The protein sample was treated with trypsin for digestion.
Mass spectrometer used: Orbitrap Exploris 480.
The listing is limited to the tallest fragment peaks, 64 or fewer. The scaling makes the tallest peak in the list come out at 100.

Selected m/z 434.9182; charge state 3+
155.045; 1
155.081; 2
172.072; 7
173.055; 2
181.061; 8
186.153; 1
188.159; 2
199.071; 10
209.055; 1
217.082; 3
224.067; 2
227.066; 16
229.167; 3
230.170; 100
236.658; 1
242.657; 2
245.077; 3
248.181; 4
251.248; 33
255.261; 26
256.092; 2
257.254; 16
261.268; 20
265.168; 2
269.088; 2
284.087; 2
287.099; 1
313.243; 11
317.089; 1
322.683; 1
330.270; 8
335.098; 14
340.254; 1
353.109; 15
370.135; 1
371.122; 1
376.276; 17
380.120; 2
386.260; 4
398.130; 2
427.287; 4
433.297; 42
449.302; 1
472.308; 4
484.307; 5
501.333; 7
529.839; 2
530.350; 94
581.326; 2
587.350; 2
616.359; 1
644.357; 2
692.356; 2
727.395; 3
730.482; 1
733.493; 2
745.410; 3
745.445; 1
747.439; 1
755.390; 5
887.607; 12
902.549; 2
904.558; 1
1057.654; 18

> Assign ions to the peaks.
376.276 → y(1)
433.297 → y(2)
530.350 → y(3)
887.607 → y(4)
501.333 → y(5)^2
529.839 → y(6)^2
587.350 → y(7)^2
245.077 → b(2)
227.066 → b(2)-H2O
284.087 → b(3)-H2O
398.130 → b(4)-H2O
755.390 → b(5)-H2O
217.082 → a(2)
287.099 → internal-DGN
644.357 → internal-DGNK(tmt)
230.170 → cleaved tag

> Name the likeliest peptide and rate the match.
EDGNK(tmt)PGK(tmt)
Probability correct: 99%
Competing matches: none close

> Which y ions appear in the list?
y1, y2, y3, y4, y5, y6 and y7.

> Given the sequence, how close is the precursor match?
The theoretical value, m/z 434.9188, yields a relative error of -1.3 ppm.

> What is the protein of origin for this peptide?
Immunoglobulin G-binding protein A (spa, P38507, Staphylococcus aureus), residues 337 to 344.

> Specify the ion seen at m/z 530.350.
m/z 530.350: y(3), the last 3 residues (PGK), charge 1+.